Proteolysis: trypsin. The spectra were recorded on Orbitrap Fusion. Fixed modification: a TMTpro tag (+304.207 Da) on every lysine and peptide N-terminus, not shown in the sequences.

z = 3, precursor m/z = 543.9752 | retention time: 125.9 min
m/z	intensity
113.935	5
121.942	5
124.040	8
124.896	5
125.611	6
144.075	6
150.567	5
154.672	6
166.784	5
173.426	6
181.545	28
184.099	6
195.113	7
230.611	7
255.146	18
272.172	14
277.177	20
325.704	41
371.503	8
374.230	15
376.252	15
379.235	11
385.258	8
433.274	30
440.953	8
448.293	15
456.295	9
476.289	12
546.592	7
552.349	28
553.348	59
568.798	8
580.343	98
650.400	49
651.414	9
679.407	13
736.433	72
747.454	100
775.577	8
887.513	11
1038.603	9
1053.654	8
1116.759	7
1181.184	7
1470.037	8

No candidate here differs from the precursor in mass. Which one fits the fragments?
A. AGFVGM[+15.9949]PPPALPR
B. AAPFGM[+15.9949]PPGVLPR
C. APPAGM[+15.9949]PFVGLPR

Option A: AGFVGM[+15.9949]PPPALPR. Matching the b and y ions to the spectrum gives 14 for A, 3 for B and 3 for C.

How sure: high
Peaks accounted for: 195.113 (internal PP), 255.146 (y2-17), 272.172 (y2), 277.177 (y5^2), 325.704 (y6^2), 374.230 (y7^2), 376.252 (b1), 379.235 (internal PPAL), 385.258 (y3), 433.274 (b2), 456.295 (y4), 476.289 (internal PPPAL), 552.349 (a3), 553.348 (y5), 580.343 (b3), 650.400 (y6), 651.414 (a4), 679.407 (b4), 736.433 (b5), 747.454 (y7), 887.513 (y9-64)